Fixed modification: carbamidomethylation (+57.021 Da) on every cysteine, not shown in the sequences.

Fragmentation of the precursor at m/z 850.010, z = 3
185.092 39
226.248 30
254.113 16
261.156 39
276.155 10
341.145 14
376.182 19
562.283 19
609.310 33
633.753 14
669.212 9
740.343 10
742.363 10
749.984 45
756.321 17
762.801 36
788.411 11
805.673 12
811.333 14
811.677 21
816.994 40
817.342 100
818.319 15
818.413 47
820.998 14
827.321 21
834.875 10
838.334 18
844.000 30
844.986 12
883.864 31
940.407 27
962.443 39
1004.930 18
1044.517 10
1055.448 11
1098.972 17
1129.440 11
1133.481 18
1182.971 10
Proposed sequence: SPS[Phospho]STELLESGNHS[Phospho]PTSDSVDGGK, 70%; or SPSS[Phospho]TELLESGNHS[Phospho]PTSDSVDGGK, 20%
The fragments leave the site open.
Neutral mass: 2547.008 Da
Peak identities under the best match:
* 261.156 = y3
* 376.182 = y4
* 562.283 = y6
* 962.443 = y10
* 1129.440 = y11
* 633.753 = y12²⁺
* 762.801 = y15²⁺
* 827.321 = y16²⁺
* 883.864 = y17²⁺
* 940.407 = y18²⁺
* 1004.930 = y19²⁺
* 1055.448 = y20²⁺
* 1098.972 = y21²⁺
* 820.998 = y23³⁺
* 185.092 = b2
* 669.212 = b6
* 818.319 = y16-H2O²⁺
* 834.875 = y17-H3PO4²⁺
* 1133.481 = y22-H3PO4²⁺
* 254.113 = b3-H3PO4
* 341.145 = b4-H3PO4
* 817.342 = parent-H3PO4³⁺
* 844.000 = parent-H2O³⁺

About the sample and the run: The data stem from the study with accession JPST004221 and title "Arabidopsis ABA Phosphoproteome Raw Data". In terms of species, the sample is from Arabidopsis thaliana. Sample conditions: strain: Col-0; genotype: wild type; material: root; treatment: abscisic acid (ABA); dose: 50 µM; time: 0 min; extract: phosphopeptide enrichment (HAMMOC). Cleavage enzyme: trypsin. Fragment spectra were generated by HCD and measured on Q Exactive.